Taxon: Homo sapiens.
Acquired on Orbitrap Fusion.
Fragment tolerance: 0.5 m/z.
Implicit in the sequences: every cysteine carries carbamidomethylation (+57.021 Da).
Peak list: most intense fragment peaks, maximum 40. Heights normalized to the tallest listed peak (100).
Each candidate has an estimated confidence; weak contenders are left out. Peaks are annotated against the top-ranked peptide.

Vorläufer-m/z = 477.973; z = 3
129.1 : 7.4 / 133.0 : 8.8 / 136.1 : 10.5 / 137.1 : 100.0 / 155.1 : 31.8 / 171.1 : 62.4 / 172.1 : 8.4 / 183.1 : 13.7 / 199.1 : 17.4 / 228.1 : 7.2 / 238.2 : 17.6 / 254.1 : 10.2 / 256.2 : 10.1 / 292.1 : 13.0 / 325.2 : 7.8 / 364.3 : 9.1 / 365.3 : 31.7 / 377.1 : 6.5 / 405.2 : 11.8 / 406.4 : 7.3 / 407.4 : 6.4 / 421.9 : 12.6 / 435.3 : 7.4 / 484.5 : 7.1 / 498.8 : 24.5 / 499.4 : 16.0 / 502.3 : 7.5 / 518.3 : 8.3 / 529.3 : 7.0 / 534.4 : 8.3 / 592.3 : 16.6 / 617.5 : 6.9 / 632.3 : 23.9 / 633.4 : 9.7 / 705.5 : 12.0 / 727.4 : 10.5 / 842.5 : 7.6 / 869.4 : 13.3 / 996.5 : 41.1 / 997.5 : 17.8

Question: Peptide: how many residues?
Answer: Residues: 13.

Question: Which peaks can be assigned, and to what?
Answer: 137.1 (y1-H2O), 171.1 (a2), 996.5 (y9), 155.1 (y1), 365.3 (y3), 498.8 (y9²⁺), 997.5 (y9 iso1), 199.1 (b2), 592.3 (y5), 183.1 (y3²⁺), 421.9 (y7²⁺), 705.5 (y6), 727.4 (b7), 364.3 (b7²⁺), 534.4 (b10²⁺), 842.5 (y7), 617.5 (y11²⁺)

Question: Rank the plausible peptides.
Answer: VVTK(+8)PGHIINPIK(+8)
ID confidence: 0.99

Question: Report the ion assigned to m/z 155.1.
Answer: m/z 155.1 is assigned as y1, that is, the last residue (K), charge 1+.

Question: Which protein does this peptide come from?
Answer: U3 small nucleolar RNA-associated protein 14 homolog A (UTP14A, Q9BVJ6), residues 721 to 733.

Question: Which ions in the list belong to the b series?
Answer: b2, b7 and b10.